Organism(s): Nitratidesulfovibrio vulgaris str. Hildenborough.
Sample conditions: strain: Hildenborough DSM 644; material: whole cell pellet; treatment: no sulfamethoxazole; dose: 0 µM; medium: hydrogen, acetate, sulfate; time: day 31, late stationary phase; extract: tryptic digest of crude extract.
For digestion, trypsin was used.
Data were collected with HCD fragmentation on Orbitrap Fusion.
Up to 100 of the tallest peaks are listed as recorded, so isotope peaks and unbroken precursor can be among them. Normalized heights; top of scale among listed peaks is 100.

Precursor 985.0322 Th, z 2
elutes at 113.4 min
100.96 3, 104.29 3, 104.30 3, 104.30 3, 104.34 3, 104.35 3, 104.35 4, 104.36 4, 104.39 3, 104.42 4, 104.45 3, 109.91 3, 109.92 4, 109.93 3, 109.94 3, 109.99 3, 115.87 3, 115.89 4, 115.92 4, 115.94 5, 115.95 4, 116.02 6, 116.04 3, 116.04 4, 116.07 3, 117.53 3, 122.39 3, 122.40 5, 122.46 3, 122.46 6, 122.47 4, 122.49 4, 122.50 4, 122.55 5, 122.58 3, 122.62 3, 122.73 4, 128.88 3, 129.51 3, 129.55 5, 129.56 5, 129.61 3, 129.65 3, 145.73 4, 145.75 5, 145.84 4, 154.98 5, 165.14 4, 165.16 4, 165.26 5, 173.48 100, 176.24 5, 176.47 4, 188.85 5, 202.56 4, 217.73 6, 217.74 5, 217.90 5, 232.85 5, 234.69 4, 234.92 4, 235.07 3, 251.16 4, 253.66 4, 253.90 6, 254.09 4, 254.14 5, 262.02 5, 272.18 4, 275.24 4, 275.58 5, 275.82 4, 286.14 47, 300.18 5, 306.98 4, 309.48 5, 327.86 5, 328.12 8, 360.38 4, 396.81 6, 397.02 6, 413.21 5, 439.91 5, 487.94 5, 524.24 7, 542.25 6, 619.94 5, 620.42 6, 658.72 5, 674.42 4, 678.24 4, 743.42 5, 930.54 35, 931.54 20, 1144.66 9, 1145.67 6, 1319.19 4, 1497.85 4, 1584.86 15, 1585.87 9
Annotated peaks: 930.54 y8, 1144.66 y10, 1584.86 y14, 286.14 b3, 931.54 y8 isotope, 1145.67 y10 isotope, 1585.87 y14 isotope
Assignment: GDLVPDDITIPMVLETLK, toss-up
Precursor neutral mass: 1968.050 Da